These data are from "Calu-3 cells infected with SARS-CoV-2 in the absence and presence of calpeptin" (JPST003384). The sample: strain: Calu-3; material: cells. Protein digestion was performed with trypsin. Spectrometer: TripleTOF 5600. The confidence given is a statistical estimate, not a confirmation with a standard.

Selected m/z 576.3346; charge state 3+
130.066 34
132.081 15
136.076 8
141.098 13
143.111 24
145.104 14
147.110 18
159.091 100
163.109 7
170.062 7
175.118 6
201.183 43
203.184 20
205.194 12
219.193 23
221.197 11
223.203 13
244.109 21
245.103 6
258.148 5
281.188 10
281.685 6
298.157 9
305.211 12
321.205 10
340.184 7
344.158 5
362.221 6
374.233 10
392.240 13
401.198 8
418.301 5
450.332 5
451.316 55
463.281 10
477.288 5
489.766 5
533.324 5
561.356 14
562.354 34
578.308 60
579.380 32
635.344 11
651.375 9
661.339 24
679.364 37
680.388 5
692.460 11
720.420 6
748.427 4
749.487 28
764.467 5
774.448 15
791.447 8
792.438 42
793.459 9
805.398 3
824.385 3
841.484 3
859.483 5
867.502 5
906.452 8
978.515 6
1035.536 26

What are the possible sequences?
1. (+304.21)-SADTLWGIQK(+304.21) (confidence 0.99)

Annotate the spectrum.
451.316 (y1 +K(+304.21)), 579.380 (y2 +Q), 692.460 (y3 +I), 749.487 (y4 +G), 392.240 (b1 +(+304.21)-S), 463.281 (b2 +A), 578.308 (b3 +D), 679.364 (b4 +T), 792.438 (b5 +L), 978.515 (b6 +W), 1035.536 (b7 +G), 562.354 (y2-NH3), 661.339 (b4-H2O), 244.109 (int. WG), 159.091 (immonium W), 305.211 (tag ion)

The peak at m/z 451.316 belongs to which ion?
The peak at m/z 451.316 is the ion y1, which here means the last residue (K), charge 1+.

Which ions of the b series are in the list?
b1, b2, b3, b4, b5, b6 and b7.

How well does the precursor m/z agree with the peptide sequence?
The m/z should be 576.3364 in theory, so the error is -3.2 ppm.

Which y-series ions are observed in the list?
y1, y2, y3 and y4.